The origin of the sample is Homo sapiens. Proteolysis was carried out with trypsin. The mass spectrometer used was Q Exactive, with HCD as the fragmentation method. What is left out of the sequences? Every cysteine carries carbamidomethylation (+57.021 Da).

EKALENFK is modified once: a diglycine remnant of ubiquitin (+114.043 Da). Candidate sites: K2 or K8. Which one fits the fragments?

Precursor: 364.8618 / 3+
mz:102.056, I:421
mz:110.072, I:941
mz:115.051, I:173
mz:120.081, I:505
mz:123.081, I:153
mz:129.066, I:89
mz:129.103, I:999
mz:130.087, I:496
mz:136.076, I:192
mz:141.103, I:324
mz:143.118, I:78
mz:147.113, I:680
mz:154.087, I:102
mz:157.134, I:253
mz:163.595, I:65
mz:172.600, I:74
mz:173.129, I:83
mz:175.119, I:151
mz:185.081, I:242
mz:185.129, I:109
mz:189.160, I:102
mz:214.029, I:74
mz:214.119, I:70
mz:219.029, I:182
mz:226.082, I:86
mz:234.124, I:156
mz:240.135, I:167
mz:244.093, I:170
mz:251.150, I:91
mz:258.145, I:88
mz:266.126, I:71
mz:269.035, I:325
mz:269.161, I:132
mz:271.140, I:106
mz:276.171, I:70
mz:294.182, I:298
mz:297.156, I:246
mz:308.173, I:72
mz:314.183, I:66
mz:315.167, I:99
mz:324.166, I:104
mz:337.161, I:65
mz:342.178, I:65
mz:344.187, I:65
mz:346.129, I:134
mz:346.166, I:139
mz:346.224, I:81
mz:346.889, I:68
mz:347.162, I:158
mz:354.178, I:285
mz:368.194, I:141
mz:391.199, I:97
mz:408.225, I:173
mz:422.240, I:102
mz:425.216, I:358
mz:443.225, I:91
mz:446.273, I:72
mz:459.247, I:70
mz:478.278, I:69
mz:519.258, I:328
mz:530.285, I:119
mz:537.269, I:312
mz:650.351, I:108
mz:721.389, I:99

Modification at K2 explains y1 at 147.113, y2 at 294.182 and y4 at 537.269; modification at K8 does not. The modification is located at K2, i.e. EK[GG]ALENFK.

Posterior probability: 0.99
Fragment assignments: 102.056 is a1; 120.081 is immonium F; 129.103 is y1-H2O; 130.087 is y1-NH3; 147.113 is y1; 276.171 is y2-H2O; 294.182 is y2; 354.178 is b2-H2O; 391.199 is y3-NH3; 408.225 is y3; 425.216 is b3-H2O; 443.225 is b3; 519.258 is y4-H2O; 537.269 is y4; 650.351 is y5; 721.389 is y6